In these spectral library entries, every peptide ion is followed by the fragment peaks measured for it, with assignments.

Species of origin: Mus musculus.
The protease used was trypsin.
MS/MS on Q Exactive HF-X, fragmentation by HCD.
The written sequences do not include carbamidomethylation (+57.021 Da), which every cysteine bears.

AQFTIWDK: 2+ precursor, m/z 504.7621
102.056:31
110.072:24
120.081:55 [imm F]
129.103:30 [y1-H2O]
136.076:100
147.113:22 [y1]
159.092:14 [imm W]
175.119:61
183.077:48 [b2-NH3]
185.165:43
200.103:71 [b2]
213.160:29
215.140:15
222.656:57
233.165:23
262.140:18 [y2]
287.501:14
288.204:15
344.199:18
400.219:15
448.219:49 [b4]
460.235:15 [y7-H2O²⁺]
484.767:24
498.765:98
522.303:19
541.310:23
551.289:15
555.308:47
561.304:17 [b5]
593.231:30
593.377:31
599.825:43
602.364:20
615.801:16
624.313:22
636.840:17
650.354:19
662.353:23 [y5]
809.420:76 [y6]
920.458:16 [y7-NH3]
Confidence in the match: firm, 99%